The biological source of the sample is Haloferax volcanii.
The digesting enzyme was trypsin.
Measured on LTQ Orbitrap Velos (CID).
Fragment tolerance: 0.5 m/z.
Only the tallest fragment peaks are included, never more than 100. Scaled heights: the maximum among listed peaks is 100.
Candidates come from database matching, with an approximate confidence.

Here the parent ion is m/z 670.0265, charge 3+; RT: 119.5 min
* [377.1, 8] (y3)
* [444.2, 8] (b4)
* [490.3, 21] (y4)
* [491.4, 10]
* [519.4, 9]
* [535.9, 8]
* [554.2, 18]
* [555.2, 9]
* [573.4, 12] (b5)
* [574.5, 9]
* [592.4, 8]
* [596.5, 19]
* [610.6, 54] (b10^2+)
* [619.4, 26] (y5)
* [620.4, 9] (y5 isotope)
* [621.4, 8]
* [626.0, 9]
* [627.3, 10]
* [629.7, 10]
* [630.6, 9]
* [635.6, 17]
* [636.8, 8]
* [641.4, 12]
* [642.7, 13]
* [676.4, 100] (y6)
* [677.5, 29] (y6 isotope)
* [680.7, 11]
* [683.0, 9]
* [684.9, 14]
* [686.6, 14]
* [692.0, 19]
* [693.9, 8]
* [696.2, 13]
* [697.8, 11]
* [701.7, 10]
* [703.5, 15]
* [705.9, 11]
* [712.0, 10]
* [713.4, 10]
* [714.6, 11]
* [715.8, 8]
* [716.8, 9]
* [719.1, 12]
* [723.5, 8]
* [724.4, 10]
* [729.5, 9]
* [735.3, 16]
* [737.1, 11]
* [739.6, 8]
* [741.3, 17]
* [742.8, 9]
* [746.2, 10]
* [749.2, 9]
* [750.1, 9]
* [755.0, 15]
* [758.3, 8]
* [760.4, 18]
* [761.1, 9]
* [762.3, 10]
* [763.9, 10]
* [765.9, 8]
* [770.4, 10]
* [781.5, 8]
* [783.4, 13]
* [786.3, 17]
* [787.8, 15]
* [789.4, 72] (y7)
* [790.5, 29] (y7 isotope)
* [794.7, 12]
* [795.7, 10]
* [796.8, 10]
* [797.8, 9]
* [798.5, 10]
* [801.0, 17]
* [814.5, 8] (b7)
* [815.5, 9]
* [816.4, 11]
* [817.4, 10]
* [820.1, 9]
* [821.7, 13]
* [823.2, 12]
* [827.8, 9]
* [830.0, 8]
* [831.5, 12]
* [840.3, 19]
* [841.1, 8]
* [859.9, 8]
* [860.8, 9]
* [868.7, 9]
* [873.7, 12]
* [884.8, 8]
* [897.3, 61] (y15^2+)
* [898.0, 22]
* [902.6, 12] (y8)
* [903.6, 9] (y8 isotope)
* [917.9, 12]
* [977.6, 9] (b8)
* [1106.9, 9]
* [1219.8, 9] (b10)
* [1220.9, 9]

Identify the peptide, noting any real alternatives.
  SKLDEKLYEIIGELSDR: 99%

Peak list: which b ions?
b4, b5, b7, b8 and b10.